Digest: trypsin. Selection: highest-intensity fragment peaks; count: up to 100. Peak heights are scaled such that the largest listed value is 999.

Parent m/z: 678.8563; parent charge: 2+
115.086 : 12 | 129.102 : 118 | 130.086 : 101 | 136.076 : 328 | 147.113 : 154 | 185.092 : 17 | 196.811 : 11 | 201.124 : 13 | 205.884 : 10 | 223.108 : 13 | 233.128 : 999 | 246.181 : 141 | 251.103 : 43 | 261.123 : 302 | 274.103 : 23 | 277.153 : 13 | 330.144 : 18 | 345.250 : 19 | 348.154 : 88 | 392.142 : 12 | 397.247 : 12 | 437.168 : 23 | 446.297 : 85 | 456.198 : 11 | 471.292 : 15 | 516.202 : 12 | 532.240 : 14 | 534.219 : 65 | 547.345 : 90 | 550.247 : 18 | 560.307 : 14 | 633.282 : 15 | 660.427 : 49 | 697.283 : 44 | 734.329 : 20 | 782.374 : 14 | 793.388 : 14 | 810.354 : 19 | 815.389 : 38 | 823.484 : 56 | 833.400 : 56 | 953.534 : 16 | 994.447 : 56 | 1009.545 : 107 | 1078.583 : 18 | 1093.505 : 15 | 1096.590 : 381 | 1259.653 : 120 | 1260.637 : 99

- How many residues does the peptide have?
  Its length is 12 residues.

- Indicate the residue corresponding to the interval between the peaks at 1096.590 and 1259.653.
  The difference is 163.063, which corresponds to tyrosine (Y), residue mass 163.063.

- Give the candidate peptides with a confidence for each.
  PYSGEYLTTVVK (99%)

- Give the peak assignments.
  129.102 → y1-H2O
130.086 → y1-NH3
136.076 → imm Y
147.113 → y1
201.124 → int. TV
223.108 → int. YS-CO
233.128 → a2
246.181 → y2
251.103 → int. YS
261.123 → b2
274.103 → int. SGE
277.153 → int. YL
330.144 → b3-H2O
345.250 → y3
348.154 → b3
437.168 → int. YSGE
446.297 → y4
516.202 → b5-H2O
534.219 → b5
547.345 → y5
660.427 → y6
697.283 → b6
823.484 → y7
994.447 → b9-H2O
1009.545 → y9
1078.583 → y10-H2O
1093.505 → b10-H2O
1096.590 → y10
1259.653 → y11

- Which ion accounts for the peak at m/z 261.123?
  The peak at m/z 261.123 is b2: the first 2 residues (PY), charge 1+.

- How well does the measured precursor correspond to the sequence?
  Referenced to the computed m/z of 678.8559, the error is +0.6 ppm.